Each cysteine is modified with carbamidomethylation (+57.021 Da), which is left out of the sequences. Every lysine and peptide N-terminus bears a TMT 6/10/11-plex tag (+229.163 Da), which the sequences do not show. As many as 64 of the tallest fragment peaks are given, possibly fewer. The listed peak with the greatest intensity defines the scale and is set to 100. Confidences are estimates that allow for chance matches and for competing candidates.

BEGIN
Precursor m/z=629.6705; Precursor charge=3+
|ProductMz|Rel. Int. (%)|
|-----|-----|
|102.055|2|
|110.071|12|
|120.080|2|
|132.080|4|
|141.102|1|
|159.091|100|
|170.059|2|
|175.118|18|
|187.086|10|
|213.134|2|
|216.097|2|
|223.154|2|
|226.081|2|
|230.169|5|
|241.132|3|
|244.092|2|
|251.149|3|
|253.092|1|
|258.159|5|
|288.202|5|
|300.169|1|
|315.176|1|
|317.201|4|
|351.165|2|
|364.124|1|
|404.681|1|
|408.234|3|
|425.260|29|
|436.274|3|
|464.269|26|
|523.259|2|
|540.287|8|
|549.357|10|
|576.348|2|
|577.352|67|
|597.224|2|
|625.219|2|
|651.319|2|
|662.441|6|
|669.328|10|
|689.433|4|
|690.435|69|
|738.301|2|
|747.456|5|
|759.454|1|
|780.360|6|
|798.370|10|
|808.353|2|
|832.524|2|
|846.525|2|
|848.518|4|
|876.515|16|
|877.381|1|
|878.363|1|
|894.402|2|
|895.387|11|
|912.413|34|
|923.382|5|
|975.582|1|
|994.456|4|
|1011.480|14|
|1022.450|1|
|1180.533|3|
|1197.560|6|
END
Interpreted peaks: 175.118 -> y1, 288.202 -> y2, 425.260 -> y3, 213.134 -> y3++, 540.287 -> y4, 669.328 -> y5, 798.370 -> y6, 912.413 -> y7, 1011.480 -> y8, 1197.560 -> y9, 317.201 -> b1, 464.269 -> b2, 577.352 -> b3, 690.435 -> b4, 876.515 -> b5, 975.582 -> b6, 408.234 -> y3-NH3, 523.259 -> y4-NH3, 651.319 -> y5-H2O, 780.360 -> y6-H2O, 894.402 -> y7-H2O, 895.387 -> y7-NH3, 994.456 -> y8-NH3, 1180.533 -> y9-NH3, 436.274 -> a2, 549.357 -> a3, 662.441 -> a4, 848.518 -> a5, 216.097 -> NE-CO internal, 223.154 -> HL-CO internal, 226.081 -> NE-H2O internal, 244.092 -> NE internal, 251.149 -> HL internal, 253.092 -> DH internal, 300.169 -> IW internal, 102.055 -> imm E, 110.071 -> imm H, 120.080 -> imm F, 159.091 -> imm W, 230.169 -> intact tag
Likeliest peptide: SFLIWVNEEDHLR, 99%
Modifications: only the fixed ones; Elemental formula: C84[13C]4H132N21[15N]O24; Order not fixed by the main ion series: none

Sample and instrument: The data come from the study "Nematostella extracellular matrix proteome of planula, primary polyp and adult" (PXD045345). Sample from Nematostella vectensis. Experimental condition: material: decellularized mesoglea (extracellular matrix). Cleavage enzyme: trypsin. Acquisition instrument: Q Exactive.